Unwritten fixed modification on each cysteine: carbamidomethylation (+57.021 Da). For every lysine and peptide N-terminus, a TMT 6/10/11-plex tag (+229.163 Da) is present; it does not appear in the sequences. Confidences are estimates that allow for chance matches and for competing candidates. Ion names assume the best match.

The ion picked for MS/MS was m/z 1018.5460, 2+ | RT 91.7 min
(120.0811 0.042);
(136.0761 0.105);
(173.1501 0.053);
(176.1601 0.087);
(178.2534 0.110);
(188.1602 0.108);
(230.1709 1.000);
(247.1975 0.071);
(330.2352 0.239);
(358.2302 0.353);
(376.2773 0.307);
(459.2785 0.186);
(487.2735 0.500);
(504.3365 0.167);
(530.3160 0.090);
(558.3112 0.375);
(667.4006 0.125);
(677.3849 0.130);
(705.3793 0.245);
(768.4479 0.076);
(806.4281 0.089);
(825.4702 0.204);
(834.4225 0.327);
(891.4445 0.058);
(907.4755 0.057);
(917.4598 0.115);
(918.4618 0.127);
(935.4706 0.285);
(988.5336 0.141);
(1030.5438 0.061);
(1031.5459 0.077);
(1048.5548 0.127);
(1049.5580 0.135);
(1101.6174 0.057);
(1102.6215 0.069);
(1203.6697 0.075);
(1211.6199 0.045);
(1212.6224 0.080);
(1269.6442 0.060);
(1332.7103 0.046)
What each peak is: 376.2773 = y(1); 504.3365 = y(2); 667.4006 = y(3); 768.4479 = y(4); 825.4702 = y(5); 988.5336 = y(6); 1101.6174 = y(7); 358.2302 = b(1); 487.2735 = b(2); 558.3112 = b(3); 705.3793 = b(4); 834.4225 = b(5); 935.4706 = b(6); 1048.5548 = b(7); 1211.6199 = b(8); 917.4598 = b(6)-H2O; 1030.5438 = b(7)-H2O; 330.2352 = a(1); 459.2785 = a(2); 530.3160 = a(3); 677.3849 = a(4); 806.4281 = a(5); 907.4755 = a(6); 120.0811 = imm. F; 136.0761 = imm. Y; 230.1709 = intact tag; 918.4618 = b(6)-H2O isotope; 1031.5459 = b(7)-H2O isotope; 1049.5580 = b(7) isotope; 1102.6215 = y(7) isotope
Peptide call: QEAFETLYGTYQK, almost certain
Modifications: only the fixed ones | Chemical formula: C88[13C]8H144N18[15N]2O28 | Calculated mass: 2035.0668 Da | Matched intensity: 89% | Backbone bonds with an ion: 12 of 12 | Source protein: Oligopeptidase F (Dhaf_3050, B8G012) | Location: 216-228 | Species: Desulfitobacterium hafniense | Measured neutral mass: 2035.077 Da | Order not shown by the fragments: none

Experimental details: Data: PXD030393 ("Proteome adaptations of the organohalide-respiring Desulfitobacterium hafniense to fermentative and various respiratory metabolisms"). Sample source (organism): Desulfitobacterium hafniense DCB-2. Conditions of this sample: strain: DCB-2; material: cells; extract: OFF-Gel peptide fraction; fraction: 02. Digestion: trypsin. Acquired on Orbitrap Fusion Lumos with HCD.